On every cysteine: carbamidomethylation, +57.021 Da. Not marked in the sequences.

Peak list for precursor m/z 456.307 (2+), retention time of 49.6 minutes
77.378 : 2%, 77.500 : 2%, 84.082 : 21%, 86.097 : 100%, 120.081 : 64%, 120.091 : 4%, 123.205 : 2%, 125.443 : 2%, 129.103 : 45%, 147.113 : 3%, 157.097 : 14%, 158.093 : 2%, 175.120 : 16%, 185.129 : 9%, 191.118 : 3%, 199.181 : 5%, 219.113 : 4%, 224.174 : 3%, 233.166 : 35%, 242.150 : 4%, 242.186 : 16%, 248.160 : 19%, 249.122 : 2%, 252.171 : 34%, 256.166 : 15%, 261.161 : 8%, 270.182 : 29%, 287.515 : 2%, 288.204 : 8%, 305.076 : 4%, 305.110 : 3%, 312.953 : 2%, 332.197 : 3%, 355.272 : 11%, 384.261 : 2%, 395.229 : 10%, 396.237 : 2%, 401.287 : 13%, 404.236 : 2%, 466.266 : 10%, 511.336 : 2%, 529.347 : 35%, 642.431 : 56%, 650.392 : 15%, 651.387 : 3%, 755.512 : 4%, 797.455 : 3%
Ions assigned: immonium L/I 86.10 | y5 642.43 | a1 129.10 | y4 529.35 | b2-H2O 252.17 | b2 270.18 | immonium K-NH3 84.08 | y1 175.12 | a2 242.19 | b4++ 256.17 | b1 157.10 | y3 401.29 | a3 355.27 | y2 288.20 | y6 755.51 | internal-LQ 242.15 | y4-H2O 511.34 | y1-NH3 158.09 | y3-NH3 384.26
Candidate peptides:
1. [+27.9949]-KILQLLR [0.80]
2. K[+27.9949]ILQLLR [0.10]
The fragments leave the site open.
Protein: 60S ribosomal protein L7 (SMACR_02108, A0A8S8ZG88) | Position in protein: 106-112

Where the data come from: Species sampled: Sordaria macrospora. Experimental condition: genotype: wild type; medium: SWG medium. Digestion was done with trypsin. The peptide ions were fragmented by HCD; the mass spectrometer was Q Exactive HF.